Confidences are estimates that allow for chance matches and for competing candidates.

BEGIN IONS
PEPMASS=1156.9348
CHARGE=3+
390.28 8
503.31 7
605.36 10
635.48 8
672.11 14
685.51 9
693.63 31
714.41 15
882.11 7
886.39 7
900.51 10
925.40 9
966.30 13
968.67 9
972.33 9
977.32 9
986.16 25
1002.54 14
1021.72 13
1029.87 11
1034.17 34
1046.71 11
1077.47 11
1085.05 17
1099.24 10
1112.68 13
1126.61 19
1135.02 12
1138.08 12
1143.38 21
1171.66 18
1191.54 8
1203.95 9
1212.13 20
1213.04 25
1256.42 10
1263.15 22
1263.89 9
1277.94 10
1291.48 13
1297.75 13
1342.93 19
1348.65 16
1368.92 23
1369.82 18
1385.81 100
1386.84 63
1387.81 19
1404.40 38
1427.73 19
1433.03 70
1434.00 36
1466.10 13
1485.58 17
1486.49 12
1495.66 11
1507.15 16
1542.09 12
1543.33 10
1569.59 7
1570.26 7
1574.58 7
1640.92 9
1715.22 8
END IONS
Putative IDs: no reliable match

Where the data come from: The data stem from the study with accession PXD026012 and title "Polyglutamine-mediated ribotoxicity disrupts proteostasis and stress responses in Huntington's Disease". Species in the dataset: Homo sapiens and Mus musculus. The sample: method: CID, ion trap MS/MS peak list (MaxQuant). Peptides were generated by digestion with trypsin. Fragment m/z values are accurate only to about 0.5.